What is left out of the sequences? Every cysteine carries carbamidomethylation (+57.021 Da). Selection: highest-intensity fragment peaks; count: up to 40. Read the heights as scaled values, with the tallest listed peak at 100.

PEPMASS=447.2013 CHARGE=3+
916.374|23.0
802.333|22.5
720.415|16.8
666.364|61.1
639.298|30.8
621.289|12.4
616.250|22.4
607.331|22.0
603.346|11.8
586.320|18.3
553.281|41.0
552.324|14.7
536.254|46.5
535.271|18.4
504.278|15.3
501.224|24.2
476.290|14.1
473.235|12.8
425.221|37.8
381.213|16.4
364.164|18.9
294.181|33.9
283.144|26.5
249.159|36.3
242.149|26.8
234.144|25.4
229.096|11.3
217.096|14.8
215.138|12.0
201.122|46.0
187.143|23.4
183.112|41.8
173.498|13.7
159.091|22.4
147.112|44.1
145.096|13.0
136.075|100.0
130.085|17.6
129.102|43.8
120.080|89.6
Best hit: LYFNWDHCGK [99%]
PTMs: only the fixed ones
Molecular formula: C62H82N16O16S
Calculated monoisotopic mass: 1338.5815 Da
Error: +0.4 ppm
Bond coverage: 6 of 9
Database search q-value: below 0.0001
Taxon: Mus musculus
Measured neutral mass: 1338.582 Da
Order not fixed by the main ion series: L1-F3, C8-G9
What each peak is: {"imm. F": 120.080, "y1-H2O": 129.102, "y1-NH3": 130.085, "imm. Y": 136.075, "y1": 147.112, "imm. W": 159.091, "a2": 249.159, "y3": 364.164, "y4": 501.224, "y5": 616.250, "y6": 802.333, "y7": 916.374}

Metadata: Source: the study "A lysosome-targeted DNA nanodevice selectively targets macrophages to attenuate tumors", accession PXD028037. Organism(s): Mus musculus. The proteins underwent trypsin digestion. Acquisition details: instrument Orbitrap Fusion Lumos, fragmentation HCD.